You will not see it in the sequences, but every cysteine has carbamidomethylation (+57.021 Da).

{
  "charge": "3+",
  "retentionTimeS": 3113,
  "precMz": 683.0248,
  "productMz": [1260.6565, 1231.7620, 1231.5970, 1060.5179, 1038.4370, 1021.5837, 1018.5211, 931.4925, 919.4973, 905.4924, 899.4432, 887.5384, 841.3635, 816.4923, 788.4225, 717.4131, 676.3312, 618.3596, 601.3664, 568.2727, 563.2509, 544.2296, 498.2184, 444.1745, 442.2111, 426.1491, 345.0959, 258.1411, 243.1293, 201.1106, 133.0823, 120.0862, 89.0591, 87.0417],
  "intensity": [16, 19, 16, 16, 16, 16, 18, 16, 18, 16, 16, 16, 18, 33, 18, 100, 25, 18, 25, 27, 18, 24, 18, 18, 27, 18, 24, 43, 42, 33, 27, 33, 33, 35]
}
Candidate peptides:
#1 GDFLELLVNDDVVETIQK	tentative
Measured neutral mass: 2046.053 Da
Explained peaks: y2-17 = 258.14, VNDD internal = 444.17, b5-18 = 544.23, y6 = 717.41, b7 = 788.42, y7 = 816.49, y8 = 931.49, b11 = 1231.60

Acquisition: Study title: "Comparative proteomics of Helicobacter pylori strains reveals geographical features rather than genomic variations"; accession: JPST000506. Conditions of this sample: organism: Helicobacter pylori. Peptides were produced with trypsin as the protease.